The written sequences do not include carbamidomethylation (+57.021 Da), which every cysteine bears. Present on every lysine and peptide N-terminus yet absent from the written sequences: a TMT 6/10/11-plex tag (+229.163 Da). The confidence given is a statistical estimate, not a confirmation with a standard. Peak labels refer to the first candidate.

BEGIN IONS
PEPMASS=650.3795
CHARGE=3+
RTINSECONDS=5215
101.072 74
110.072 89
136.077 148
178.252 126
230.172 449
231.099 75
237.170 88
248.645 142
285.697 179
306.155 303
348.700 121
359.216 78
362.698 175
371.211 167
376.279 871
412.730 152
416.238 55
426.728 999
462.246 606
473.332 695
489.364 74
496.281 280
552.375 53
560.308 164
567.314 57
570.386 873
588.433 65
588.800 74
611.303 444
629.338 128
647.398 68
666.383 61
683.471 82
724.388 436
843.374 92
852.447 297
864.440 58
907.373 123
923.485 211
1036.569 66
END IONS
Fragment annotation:
m/z 426.728: b5++
m/z 570.386: y3
m/z 376.279: y1
m/z 473.332: y2
m/z 462.246: b6++
m/z 230.172: intact tag
m/z 611.303: b3
m/z 724.388: b4
m/z 306.155: b3++
m/z 852.447: b5
m/z 496.281: b2
m/z 923.485: b6
m/z 285.697: y3++
m/z 362.698: b4++
m/z 560.308: b8-H2O++
m/z 248.645: b2++
m/z 110.072: Imm-H
m/z 237.170: y2++
m/z 683.471: y4
m/z 359.216: b1
m/z 231.099: int TE
m/z 101.072: Imm-Q
m/z 1036.569: b7
m/z 552.375: y3-H2O
Peptide call: EHDLQALTELPPK - 99%
Monoisotopic mass: 1948.1035 Da; Backbone bonds with an ion: 11 of 12; Taxon: Desulfitobacterium hafniense; Order not shown by the fragments: T8-E9

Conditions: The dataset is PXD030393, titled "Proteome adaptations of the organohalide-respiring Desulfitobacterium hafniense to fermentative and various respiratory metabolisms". Organism(s): Desulfitobacterium hafniense DCB-2. The sample: strain: DCB-2; material: cells; extract: OFF-Gel peptide fraction; fraction: 02. Digestion of the proteins employed trypsin. Data were collected with HCD fragmentation on Orbitrap Fusion Lumos.